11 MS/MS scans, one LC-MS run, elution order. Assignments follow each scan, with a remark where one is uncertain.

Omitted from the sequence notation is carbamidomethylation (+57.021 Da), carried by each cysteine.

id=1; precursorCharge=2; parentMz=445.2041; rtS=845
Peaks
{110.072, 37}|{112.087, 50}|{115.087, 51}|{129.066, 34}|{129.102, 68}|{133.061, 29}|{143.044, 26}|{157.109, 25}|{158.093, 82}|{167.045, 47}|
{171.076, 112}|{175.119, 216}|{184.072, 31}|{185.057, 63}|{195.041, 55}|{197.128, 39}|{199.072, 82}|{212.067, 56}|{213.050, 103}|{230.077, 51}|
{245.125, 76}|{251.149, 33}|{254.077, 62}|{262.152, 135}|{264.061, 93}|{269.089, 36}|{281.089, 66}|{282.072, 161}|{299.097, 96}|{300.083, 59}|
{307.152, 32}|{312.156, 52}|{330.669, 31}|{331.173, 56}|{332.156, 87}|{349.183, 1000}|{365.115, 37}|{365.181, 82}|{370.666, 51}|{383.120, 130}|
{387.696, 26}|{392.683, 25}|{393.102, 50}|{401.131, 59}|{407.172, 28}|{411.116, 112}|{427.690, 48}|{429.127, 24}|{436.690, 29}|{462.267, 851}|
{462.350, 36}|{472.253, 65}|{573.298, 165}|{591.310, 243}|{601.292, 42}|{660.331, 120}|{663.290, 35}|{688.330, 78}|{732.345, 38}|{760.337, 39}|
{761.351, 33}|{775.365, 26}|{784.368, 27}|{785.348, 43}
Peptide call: N(-17.03)NSEISSR (prob. 40%); alternatively NN(-17.03)SEISSR (prob. 35%)
Peak labels (first sequence): y3 (349.183), y4 (462.267), y5 (591.310), y1 (175.119), y5-18 (573.298), b3-17 (282.072), y2 (262.152), y6-18 (660.331), b4-17 (411.116), b3 (299.097), y3-17 (332.156), y1-17 (158.093), y2-17 (245.125), b3-18 (281.089), b2 (212.067), y3-18 (331.173), b2-17 (195.041), imm R-17 (112.087), y6-18^2+ (330.669), a2 (184.072), p-17^2+ (436.690), y7-17 (775.365), y1-18 (157.109)

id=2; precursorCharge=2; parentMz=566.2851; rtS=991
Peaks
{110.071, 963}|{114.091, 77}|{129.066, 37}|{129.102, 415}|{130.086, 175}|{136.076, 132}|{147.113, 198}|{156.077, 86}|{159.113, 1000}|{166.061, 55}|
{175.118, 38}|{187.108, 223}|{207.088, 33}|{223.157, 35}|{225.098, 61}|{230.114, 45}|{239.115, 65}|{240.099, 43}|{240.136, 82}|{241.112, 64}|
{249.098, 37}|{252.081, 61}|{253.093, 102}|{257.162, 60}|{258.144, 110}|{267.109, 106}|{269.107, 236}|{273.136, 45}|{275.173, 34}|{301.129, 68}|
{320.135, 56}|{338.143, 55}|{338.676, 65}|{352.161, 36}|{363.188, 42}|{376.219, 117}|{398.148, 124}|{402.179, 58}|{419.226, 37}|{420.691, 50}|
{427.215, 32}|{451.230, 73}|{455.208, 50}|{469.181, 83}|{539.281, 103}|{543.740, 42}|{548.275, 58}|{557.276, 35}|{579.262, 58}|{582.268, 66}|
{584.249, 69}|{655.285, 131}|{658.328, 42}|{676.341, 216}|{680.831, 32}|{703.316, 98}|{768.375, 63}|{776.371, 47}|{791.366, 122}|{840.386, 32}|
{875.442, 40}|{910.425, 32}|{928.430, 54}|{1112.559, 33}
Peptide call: QQVENGLSEK (prob. 80%)
Peak labels: y1-18 (129.102), y1 (147.113), y1-17 (130.086), y2-18 (258.144), b2-18 (239.115), y7 (776.371), b2-17 (240.099), y3 (363.188), y8 (875.442), p-18^2+ (557.276)

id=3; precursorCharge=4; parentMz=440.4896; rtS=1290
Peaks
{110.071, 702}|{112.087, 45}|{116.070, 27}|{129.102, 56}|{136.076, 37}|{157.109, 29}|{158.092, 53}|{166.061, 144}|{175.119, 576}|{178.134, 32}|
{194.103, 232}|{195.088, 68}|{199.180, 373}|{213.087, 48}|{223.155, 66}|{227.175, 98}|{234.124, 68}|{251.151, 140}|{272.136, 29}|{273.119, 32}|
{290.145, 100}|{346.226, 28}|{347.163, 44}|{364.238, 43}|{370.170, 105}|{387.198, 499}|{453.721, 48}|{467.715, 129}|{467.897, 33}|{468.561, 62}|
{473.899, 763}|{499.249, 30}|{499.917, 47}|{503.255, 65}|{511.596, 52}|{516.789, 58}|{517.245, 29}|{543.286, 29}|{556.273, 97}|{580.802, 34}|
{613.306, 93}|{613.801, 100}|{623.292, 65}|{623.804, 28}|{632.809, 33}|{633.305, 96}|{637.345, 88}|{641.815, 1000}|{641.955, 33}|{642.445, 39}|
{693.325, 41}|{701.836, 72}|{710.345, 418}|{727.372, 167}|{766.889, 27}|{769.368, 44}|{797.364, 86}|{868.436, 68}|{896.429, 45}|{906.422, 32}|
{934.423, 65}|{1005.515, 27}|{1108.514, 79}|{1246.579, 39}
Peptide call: LLIYGNSNRPSGVPDR at M+1 (prob. 90%)
Molecular formula: C76H124N24O24
Order taken from the database: I3-R9, P10-S11, G12-V13
Peak labels: y1 (175.119), y3 (387.198), y7-17 (710.345), a2 (199.180), y3^2+ (194.103), y7 (727.372), y3-17 (370.170), y2 (290.145), b2 (227.175), y1-17 (158.092), imm R-17 (112.087), imm Y (136.076), y2-17 (273.119), y2-18 (272.136), y1-18 (157.109), y5 (543.286)

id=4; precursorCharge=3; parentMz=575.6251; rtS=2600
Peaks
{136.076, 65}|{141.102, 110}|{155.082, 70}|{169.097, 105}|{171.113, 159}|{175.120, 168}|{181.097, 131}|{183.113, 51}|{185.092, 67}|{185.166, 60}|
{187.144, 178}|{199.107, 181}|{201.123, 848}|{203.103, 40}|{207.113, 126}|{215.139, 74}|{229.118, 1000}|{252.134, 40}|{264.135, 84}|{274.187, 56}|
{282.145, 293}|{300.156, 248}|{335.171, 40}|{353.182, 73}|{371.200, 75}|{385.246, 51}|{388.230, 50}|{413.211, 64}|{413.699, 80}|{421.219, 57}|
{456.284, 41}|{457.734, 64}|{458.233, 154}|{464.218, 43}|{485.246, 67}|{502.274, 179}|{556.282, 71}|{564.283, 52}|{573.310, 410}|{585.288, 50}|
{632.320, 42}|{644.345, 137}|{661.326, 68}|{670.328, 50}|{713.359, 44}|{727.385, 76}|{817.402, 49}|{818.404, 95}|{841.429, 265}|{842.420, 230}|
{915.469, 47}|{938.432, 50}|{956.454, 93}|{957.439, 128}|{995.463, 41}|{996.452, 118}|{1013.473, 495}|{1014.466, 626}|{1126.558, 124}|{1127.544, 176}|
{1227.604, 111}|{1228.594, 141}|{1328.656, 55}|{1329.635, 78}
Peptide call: VEAPTTLGDNT(-18.01)AANNVR (prob. 90%)
Molecular formula: C71H117N23O27
Order taken from the database: V1-E2
Peak labels: b2 (229.118), a2 (201.123), y10 (1013.473), y5 (573.310), b3-18 (282.145), y8 (841.429), b3 (300.156), internal PT (199.107), y4 (502.274), internal TL-28 (187.144), y1 (175.120), internal LG (171.113), y6 (644.345), internal PT-18 (181.097), y11 (1126.558), y10-17 (996.452), y12 (1227.604), internal AP-28 (141.102), internal AP (169.097), y9 (956.454), y7 (727.385), y3-17 (371.200), internal TL (215.139), y5-17 (556.282), internal T(-18.01)A (155.082), y4-17 (485.246), internal TT-18 (185.092), y8^2+ (421.219), y2 (274.187), y13 (1328.656), internal PTTLGD (585.288), y3 (388.230), y14^2+ (713.359), y10-18 (995.463), internal TT (203.103)

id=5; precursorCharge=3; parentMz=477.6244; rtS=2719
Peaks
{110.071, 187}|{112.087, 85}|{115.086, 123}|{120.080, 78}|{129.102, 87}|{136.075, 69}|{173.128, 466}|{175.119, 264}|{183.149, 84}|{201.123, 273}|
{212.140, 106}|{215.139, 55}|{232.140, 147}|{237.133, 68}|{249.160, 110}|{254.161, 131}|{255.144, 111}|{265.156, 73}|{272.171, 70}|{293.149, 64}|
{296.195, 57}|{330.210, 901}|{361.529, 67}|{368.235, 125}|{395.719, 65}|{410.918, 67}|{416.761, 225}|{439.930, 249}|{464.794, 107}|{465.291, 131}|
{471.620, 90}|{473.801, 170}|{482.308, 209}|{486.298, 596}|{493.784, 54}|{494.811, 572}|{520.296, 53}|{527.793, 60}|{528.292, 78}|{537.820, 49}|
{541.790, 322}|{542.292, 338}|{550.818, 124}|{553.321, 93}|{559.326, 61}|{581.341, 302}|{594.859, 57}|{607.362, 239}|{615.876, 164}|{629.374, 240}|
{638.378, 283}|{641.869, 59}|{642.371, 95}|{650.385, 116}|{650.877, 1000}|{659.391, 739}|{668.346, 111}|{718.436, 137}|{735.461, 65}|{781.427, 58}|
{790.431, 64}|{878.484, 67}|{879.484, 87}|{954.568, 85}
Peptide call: ISLEPRPRPLPR (prob. 99%)
Molecular formula: C64H111N21O16
Peptide ends: one end was not made by the enzyme
Order taken from the database: L3-E4, P5-R6, P7-R8, P9-L10
Peak labels: y11-17^2+ (650.877), y11^2+ (659.391), y8-17^2+ (486.298), y8^2+ (494.811), a2 (173.128), b2 (201.123), y1 (175.119), y11^3+ (439.930), y10-17^2+ (607.362), y4 (482.308), y10^2+ (615.876), y6-17 (718.436), y2-18 (254.161), y6^2+ (368.235), y9-17^2+ (550.818), y11-18^2+ (650.385), y2-17 (255.144), p-18^3+ (471.620), imm R-17 (112.087), y2 (272.171), y10^3+ (410.918), y6 (735.461), b3-18 (296.195)

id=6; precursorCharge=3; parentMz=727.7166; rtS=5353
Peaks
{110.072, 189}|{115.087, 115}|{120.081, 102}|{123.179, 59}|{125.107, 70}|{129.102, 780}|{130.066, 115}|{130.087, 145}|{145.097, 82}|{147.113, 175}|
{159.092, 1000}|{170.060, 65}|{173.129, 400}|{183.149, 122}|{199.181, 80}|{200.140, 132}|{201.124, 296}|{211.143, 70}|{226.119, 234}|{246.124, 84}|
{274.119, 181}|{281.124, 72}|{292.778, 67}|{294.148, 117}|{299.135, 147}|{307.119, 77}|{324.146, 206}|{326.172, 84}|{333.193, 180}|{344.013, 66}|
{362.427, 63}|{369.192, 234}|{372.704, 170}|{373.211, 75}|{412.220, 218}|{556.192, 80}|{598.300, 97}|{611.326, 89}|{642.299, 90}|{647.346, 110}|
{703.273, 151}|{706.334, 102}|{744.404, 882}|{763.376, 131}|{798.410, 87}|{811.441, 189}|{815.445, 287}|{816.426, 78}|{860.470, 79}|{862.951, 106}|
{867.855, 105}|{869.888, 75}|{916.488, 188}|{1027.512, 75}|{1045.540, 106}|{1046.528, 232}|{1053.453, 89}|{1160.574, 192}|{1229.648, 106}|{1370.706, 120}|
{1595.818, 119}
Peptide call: LSWAKPQPLN(+0.98)ETAPSNLWK (prob. 98%)
Molecular formula: C101H153N25O29
Order taken from the database: L1-S2, W3-K5, P6-Q7, P8-L9, S15-L17
Peak labels: imm W (159.092), y6 (744.404), y1-18 (129.102), a2 (173.129), b2 (201.124), y7 (815.445), b3-18 (369.192), internal PQ (226.119), internal PSNL (412.220), y10 (1160.574), b7 (811.441), y8 (916.488), internal SW (274.119), y2 (333.193), y1 (147.113), y6^2+ (372.704), internal PSN (299.135), y1-17 (130.087), internal AK (200.140), internal PL-28 (183.149), y12 (1370.706), y14 (1595.818), y5 (647.346), y9 (1045.540), internal PSNLW (598.300), y14^2+ (798.410), internal SW-28 (246.124), internal PLN(+0.98) (326.172), y9-18 (1027.512), internal PSN-18 (281.124), internal PL (211.143)

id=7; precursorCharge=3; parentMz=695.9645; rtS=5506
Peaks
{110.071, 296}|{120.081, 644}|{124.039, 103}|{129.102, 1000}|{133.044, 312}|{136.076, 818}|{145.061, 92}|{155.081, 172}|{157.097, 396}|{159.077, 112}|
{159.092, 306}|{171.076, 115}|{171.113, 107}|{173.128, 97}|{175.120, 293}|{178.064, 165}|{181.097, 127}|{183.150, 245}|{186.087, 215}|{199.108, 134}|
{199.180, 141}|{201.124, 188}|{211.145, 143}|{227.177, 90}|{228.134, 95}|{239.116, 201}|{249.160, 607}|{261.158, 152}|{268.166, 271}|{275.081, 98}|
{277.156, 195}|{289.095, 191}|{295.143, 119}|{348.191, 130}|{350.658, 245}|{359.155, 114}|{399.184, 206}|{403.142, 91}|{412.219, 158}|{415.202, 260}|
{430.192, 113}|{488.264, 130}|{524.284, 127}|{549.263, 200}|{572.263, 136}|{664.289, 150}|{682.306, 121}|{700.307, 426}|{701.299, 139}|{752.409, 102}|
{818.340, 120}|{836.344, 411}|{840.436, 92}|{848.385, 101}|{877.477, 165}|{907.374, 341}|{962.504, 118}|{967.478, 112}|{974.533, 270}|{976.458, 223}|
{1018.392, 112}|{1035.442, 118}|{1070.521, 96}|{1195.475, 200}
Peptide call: (+43.01)-LSDAGQYLCQAGDDSNSNK (prob. 85%)
Molecular formula: C82H128N26O36S
Order taken from the database: S2-D3, G5-L8, G12-D13, S15-N16, N18-K19
Peak labels: a1 (129.102), imm Y (136.076), y8 (836.344), b1 (157.097), y9 (907.374), imm C(cam) (133.044), y5 (549.263), y11 (1195.475), y2 (261.158), y6 (664.289), y3 (348.191), y8-18 (818.340), y10 (1035.442), b3 (359.155), b4 (430.192), y10-17 (1018.392)

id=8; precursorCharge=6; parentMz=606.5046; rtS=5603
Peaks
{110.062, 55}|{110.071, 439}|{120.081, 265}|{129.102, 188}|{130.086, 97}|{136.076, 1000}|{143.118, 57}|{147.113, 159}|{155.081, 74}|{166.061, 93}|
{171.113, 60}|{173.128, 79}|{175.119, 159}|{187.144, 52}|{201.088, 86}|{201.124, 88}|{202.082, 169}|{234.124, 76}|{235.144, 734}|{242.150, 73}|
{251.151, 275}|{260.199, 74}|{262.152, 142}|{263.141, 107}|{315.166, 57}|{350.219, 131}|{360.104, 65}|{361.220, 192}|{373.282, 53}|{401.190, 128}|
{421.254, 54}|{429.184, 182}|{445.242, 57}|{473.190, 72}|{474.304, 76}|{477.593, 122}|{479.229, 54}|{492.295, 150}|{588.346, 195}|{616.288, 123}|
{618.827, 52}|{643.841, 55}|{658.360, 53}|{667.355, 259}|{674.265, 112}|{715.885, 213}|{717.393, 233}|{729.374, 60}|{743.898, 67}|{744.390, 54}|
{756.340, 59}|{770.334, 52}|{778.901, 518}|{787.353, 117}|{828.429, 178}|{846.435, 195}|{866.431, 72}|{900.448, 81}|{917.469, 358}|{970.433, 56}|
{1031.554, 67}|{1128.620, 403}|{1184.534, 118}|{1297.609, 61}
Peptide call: LHVAALPPVIHQEKLEN(+0.98)ISLPPGLSIHIHCTAK (prob. 70%); alternatively LHVAALPPVIHQ(+0.98)EKLENISLPPGLSIHIHCTAK (prob. 20%)
Peak labels (first sequence): imm H (110.071), y31^3+ (1128.620), b2 (251.151), y12^2+ (667.355), y13^2+ (715.885), y1-18 (129.102), y1 (147.113), b5 (492.295), b3 (350.219), y5 (616.288), y13^3+ (477.593), y1-17 (130.086), y2-17 (201.124), internal VAA (242.150), y7 (866.431), y6 (729.374), y12^3+ (445.242), y4 (479.229), b4 (421.254), y12-18^2+ (658.360), y11^2+ (618.827)

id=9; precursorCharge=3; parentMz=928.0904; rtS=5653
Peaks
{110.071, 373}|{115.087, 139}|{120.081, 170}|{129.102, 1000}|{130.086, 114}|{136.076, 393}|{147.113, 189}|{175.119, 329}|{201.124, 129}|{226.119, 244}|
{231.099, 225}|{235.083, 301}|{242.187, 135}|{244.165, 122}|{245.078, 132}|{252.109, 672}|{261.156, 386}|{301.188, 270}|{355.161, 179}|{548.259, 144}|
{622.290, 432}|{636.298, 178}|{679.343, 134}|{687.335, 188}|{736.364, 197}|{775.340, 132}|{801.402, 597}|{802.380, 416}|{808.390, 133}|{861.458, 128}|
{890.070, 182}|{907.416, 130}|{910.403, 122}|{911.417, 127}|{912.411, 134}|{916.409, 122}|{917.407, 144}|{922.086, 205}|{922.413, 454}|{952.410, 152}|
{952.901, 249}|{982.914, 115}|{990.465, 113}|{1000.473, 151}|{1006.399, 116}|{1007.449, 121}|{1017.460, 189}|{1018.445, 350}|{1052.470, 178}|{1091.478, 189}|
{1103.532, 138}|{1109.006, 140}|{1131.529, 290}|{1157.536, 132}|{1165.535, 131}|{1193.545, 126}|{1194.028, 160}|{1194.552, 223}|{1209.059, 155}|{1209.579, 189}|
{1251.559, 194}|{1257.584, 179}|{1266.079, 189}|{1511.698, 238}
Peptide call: NHNSLLSLPQEPYSFSEPAQQAMR with a calcium ion in place of two protons (+37.947 Da) (unlocalised) (prob. 40%)
Peak labels: b2 (252.109), y7 (801.402), p-17^3+ (922.413), imm Y (136.076), imm H (110.071), y1 (175.119), b2-17 (235.083), internal PQ (226.119), y13 (1511.698), b21-18^2+ (1194.552), p-18^3+ (922.086), y11 (1251.559), y9 (1017.460), y22^2+ (1266.079), y6-17 (687.335), y23^3+ (890.070), y22-17^2+ (1257.584), y18^2+ (1052.470), b11^2+ (636.298), imm F (120.081), y21^2+ (1209.059), y16^2+ (952.410), b5-18 (548.259), y19^2+ (1109.006), b6 (679.343), y20^2+ (1165.535), internal SL (201.124), b8-18 (861.458), b17-17^2+ (982.914)

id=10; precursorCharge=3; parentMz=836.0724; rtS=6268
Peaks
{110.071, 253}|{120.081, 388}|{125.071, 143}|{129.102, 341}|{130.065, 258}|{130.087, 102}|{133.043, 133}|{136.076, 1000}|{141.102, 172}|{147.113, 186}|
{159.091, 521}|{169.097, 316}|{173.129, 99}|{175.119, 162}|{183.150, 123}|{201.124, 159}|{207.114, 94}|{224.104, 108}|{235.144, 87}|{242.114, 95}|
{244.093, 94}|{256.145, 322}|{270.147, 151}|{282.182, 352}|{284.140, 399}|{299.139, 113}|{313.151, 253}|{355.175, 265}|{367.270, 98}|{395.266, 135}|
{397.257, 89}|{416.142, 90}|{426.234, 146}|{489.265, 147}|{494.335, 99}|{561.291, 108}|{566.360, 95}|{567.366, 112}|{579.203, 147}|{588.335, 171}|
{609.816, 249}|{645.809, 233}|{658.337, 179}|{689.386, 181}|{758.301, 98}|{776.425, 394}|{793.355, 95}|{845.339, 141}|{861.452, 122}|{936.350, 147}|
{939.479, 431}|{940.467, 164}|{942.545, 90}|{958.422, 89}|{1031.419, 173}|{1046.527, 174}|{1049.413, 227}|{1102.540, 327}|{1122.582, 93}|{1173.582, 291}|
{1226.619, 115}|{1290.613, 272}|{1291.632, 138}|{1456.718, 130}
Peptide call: (+43.01)-TPALIVYGDQDPM(+15.99)GQTSFEHLK (prob. 35%)
Peak labels: imm Y (136.076), imm F (120.081), internal PAL (282.182), y1-18 (129.102), y11 (1290.613), imm H (110.071), b3 (313.151), y11^2+ (645.809), y1 (147.113), y9 (1046.527), b4 (426.234), internal PALI (395.266), y7 (861.452), y11-64 (1226.619), b2-18 (224.104), y1-17 (130.087), internal PALIV (494.335), b2 (242.114), internal GDQD (416.142), y3 (397.257)

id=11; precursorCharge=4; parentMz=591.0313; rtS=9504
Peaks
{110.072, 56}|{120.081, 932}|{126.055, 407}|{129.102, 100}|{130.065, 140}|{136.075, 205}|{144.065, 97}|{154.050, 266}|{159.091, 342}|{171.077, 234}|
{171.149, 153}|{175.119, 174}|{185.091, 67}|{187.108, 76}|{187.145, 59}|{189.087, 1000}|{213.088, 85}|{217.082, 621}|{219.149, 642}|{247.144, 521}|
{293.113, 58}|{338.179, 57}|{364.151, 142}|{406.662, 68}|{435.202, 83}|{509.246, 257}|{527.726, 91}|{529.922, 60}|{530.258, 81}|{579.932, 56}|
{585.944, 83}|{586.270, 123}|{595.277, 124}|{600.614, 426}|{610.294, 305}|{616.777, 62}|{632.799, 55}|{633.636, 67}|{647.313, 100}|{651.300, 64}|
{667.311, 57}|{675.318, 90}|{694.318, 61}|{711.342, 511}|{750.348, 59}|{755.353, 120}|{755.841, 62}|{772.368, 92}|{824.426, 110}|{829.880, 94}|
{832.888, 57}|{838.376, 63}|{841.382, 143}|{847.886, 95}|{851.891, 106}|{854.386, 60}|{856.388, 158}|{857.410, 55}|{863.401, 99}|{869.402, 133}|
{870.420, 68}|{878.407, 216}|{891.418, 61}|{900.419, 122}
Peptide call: SEFVVPDLELPSWLTTGNYR + a calcium ion in place of two protons (+37.947 Da) (site open) (prob. 90%)
Peak labels: a2 (189.087), imm F (120.081), internal FV-28 (219.149), b2 (217.082), internal FV (247.144), y6 (711.342), imm W (159.091), y5 (610.294), y4 (509.246), imm Y (136.075), y1 (175.119), b3 (364.151), y15^2+ (900.419), y7 (824.426), y14^2+ (851.891), internal PD (213.088), y3-17 (435.202), internal PS (185.091), y6-17 (694.318), y15-18^2+ (891.418), y2 (338.179)

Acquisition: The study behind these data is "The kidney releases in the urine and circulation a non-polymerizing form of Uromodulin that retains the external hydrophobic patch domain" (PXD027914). This one is from Homo sapiens. Conditions of this sample: material: urine; method: Orbitrap Exploris 480, FAIMS 3 compensation voltages, 180 min gradient. Peptides were generated by digestion with trypsin. How were the ions fragmented? By HCD.